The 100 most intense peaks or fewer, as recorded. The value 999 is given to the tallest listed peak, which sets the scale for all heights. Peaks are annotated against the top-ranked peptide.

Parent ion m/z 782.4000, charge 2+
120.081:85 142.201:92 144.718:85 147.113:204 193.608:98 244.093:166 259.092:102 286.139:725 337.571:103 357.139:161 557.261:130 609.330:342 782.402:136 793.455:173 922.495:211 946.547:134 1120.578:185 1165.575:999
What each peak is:
mz,ion
1165.575,y10
286.139,b3
609.330,y5
922.495,y8
147.113,y1
793.455,y7
244.093,internal-DQ
782.402,p^2
Top hit: GDLIDQEALYDALK
Match confidence: strong, 90%
Mods: none | Molecular formula: C69H110N16O25 | Theoretical neutral mass: 1562.7828 Da | Error: +1.7 ppm | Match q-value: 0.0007 | Stretches of unproven order: G1-L3, D5-Q6, A8-L9, Y10-L13

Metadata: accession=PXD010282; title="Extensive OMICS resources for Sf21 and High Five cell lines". Species listed for the study: Spodoptera frugiperda and Trichoplusia ni. Experimental condition: strain: High Five; material: cells; extract: tryptic peptides, high pH reversed-phase prefractionated; method: MaxQuant Andromeda peak list, HCD FTMS. Protease for the digest: trypsin. Charge deconvolution was applied to those fragments whose charge was readable.